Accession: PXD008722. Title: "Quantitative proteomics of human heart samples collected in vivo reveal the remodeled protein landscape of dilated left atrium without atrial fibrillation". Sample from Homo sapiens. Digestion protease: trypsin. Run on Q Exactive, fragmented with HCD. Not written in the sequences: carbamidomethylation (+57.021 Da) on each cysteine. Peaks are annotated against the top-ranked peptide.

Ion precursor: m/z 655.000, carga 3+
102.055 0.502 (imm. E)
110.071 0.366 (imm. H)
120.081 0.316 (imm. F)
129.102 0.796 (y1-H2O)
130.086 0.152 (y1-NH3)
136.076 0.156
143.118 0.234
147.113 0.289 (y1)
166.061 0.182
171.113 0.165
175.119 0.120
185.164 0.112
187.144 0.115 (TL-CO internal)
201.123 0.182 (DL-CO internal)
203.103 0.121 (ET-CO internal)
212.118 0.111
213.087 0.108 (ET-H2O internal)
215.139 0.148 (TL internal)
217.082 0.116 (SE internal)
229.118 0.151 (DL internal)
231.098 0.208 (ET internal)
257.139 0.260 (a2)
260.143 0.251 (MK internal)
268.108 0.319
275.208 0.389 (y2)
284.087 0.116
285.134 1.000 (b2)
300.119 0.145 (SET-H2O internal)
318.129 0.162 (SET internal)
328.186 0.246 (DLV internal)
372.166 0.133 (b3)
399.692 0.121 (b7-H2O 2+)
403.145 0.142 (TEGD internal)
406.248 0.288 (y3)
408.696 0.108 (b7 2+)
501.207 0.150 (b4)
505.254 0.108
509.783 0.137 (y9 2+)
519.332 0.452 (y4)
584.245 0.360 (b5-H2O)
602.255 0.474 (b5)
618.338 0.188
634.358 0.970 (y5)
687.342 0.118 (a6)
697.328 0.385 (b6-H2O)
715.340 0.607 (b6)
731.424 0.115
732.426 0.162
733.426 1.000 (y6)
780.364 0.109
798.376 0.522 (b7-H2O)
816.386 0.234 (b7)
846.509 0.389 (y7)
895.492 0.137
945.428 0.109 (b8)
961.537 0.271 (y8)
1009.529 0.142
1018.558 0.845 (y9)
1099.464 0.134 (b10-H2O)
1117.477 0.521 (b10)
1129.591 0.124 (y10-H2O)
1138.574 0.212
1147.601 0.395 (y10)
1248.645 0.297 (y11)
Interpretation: FHSETLTEGDLVDLMKK
How sure: 99%
Explained intensity: 85% | Backbone bonds with an ion: 15 of 16 | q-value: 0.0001 | Neutral mass: 1961.978 Da | Residues the ladder does not order: F1-H2